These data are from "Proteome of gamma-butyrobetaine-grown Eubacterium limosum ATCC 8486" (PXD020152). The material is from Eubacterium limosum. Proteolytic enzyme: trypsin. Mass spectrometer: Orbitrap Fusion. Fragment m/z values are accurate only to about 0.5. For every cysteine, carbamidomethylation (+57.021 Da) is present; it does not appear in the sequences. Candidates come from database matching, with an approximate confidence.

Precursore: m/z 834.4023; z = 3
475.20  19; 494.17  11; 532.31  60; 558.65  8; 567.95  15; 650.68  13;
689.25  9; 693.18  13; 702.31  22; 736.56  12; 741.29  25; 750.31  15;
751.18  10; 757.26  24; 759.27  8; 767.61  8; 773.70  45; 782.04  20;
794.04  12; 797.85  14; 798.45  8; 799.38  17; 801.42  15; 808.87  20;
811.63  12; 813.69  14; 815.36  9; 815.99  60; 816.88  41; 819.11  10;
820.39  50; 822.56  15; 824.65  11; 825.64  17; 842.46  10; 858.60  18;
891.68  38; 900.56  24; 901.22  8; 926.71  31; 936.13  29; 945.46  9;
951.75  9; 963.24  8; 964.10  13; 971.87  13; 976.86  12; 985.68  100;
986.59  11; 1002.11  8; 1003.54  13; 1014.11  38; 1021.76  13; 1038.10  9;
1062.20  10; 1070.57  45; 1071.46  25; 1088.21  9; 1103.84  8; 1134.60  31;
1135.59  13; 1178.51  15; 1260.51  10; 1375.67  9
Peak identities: 475.20 is y4 | 532.31 is y5 +G | 702.31 is y7 +AV | 801.42 is y8 +V | 858.60 is y9 +G | 945.46 is y10 +S | 971.87 is y20(2+) | 1021.76 is y21(2+) +V | 750.31 is b15(2+) | 822.56 is b17(2+) +GS | 900.56 is b19(2+) +GV | 936.13 is b20(2+) +A | 985.68 is b21(2+) +V | 1014.11 is b22(2+) +G | 1070.57 is b23(2+) +L | 1134.60 is b24(2+) +Q | 1178.51 is b25(2+) +S | 741.29 is b15-H2O(2+) | 891.68 is y19(2+) or b19-H2O(2+)
Best candidate: SSDVAVCGHDAAELSGSGVAVGLQSK
Confidence: 99%
Next best: n/a
Formula: C102H169N31O40S; Backbone bonds with an ion: 13 of 25; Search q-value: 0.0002; Residues the ladder does not order: S1-A5, C7-S15